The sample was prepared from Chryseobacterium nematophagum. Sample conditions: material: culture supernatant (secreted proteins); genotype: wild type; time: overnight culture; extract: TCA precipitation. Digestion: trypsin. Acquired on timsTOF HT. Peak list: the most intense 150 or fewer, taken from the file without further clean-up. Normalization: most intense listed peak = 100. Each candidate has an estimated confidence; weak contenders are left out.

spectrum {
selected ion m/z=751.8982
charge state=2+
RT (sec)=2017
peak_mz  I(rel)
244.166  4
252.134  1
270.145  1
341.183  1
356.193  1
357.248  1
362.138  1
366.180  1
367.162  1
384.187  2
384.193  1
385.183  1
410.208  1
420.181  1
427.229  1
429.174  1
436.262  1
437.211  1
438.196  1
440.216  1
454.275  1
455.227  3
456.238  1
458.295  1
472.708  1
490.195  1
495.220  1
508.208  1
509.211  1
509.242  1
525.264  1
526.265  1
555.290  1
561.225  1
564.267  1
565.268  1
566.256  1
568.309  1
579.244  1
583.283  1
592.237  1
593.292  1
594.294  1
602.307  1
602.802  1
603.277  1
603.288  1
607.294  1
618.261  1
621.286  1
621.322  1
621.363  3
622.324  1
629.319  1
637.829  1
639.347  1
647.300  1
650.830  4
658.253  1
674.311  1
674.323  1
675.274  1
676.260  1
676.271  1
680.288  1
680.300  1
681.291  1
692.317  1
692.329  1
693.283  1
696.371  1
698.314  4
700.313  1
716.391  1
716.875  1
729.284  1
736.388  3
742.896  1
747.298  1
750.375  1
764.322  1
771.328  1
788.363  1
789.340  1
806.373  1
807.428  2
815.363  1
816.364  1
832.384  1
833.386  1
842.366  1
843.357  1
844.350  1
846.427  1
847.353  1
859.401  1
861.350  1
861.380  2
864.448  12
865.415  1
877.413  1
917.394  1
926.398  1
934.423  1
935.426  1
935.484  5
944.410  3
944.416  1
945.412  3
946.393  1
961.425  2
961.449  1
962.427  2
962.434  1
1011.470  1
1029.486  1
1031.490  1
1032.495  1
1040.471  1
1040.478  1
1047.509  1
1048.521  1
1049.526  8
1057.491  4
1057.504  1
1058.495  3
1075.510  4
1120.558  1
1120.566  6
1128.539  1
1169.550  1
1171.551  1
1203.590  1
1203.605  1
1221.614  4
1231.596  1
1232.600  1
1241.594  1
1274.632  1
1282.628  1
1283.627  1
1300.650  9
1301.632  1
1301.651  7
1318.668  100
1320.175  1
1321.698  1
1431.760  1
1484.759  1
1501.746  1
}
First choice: AIPTANAGADYTIPK
Match probability: 99%
Modifications: none
Monoisotopic mass: 1501.7777 Da
Precursor error: +2.8 ppm
Share of listed intensity explained: 68%
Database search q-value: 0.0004
Specificity: one end was not made by the enzyme
Residues the ladder does not order: P14-K15
Annotation: 1318.668: y_13, 864.448: y_8, 1300.650: y_13-H2O, 1049.526: y_10, 1301.651: y_13-H2O M+1, 1120.566: y_11, 935.484: y_9, 650.830: y_13-H2O^2+, 1221.614: y_12, 244.166: y_2, 455.227: int PTANA, 736.388: y_6, 621.363: y_5, 807.428: y_7, 384.187: int PTAN, 1431.760: y_14, 357.248: y_3, 639.347: b_7, 252.134: int PTA-H2O, 525.264: y_10^2+, 568.309: b_6, 458.295: y_4, 270.145: int PTA, 1203.605: y_12-H2O, 436.262: b_5-H2O, 742.896: precursor-H2O^2+, 696.371: b_8, 602.802: y_12-NH3^2+, 602.307: y_12-H2O^2+, 1128.539: b_12-H2O, 865.415: b_10-NH3, 1301.632: y_13-NH3